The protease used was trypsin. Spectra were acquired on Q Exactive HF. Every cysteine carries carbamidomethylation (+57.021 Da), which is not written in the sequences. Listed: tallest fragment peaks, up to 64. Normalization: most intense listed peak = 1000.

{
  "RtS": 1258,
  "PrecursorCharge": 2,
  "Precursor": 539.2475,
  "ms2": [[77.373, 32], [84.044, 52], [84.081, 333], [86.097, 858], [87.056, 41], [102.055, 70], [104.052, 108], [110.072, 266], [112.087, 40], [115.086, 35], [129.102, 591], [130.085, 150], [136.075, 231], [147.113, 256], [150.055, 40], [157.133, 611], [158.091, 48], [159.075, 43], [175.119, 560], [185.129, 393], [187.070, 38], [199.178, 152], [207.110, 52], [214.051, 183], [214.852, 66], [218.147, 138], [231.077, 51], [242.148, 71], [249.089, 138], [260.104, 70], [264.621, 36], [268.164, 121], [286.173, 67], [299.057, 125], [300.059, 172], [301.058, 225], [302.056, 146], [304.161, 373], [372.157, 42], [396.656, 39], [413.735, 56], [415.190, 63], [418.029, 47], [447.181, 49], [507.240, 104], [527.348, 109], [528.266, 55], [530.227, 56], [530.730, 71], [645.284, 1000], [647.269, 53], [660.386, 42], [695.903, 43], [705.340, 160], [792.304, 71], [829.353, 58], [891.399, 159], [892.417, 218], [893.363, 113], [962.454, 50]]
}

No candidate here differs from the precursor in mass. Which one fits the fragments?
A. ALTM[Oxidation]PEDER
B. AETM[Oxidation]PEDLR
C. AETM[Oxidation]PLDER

A
The matched b and y ions number 9 for A, 1 for B and 2 for C.

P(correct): 99%
Assigned peaks:
84.044: imm E-18
86.097: imm L/I
102.055: imm E
104.052: imm M
112.087: imm R-17
157.133: a2
158.091: y1-17
175.119: y1
185.129: b2
231.077: internal TM[Oxidation]-18
249.089: internal TM[Oxidation]
268.164: b3-18
286.173: b3
304.161: y2
396.656: y6(2+)
447.181: y7(2+)
530.227: y4-18
530.730: parent-17(2+)
645.284: y5
792.304: y6
893.363: y7